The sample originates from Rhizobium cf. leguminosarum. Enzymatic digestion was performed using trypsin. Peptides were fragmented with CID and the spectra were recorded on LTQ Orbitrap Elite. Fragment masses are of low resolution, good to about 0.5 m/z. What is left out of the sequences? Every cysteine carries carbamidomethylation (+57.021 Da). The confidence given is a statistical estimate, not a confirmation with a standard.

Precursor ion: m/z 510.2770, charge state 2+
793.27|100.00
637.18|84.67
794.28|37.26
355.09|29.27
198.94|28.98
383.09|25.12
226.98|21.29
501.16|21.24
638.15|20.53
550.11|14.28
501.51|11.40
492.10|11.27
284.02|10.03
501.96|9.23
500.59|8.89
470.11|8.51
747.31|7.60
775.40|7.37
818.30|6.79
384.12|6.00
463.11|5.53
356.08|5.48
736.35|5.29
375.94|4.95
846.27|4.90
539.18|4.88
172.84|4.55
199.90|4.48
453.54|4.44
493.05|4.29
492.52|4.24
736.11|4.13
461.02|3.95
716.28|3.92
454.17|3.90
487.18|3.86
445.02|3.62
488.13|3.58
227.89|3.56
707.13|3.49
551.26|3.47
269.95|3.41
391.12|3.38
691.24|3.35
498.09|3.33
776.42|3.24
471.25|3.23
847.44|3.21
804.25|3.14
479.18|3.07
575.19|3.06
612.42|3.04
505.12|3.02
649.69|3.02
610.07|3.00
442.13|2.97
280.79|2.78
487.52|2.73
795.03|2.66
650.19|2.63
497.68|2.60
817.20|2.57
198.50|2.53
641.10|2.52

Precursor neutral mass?
1018.539 Da, calculated as (m/z − 1.00728) × 2.

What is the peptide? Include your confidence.
IIGVSSSSNR - very high

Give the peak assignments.
- a2, 198.94
- b2, 226.98
- b3, 284.02
- a4, 355.09
- b4, 383.09
- b4 iso1, 384.12
- a5, 442.13
- y4, 463.11
- b5, 470.11
- b5 iso1, 471.25
- prec-H2O++, 501.16
- b6-H2O, 539.18
- y5, 550.11
- y5 iso1, 551.26
- y6, 637.18
- y6 iso1, 638.15
- y7, 736.11
- y8, 793.27
- y8 iso1, 794.28

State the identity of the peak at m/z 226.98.
The peak at m/z 226.98 is b2: the first 2 residues (II), charge 1+.

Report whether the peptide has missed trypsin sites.
No missed cleavages.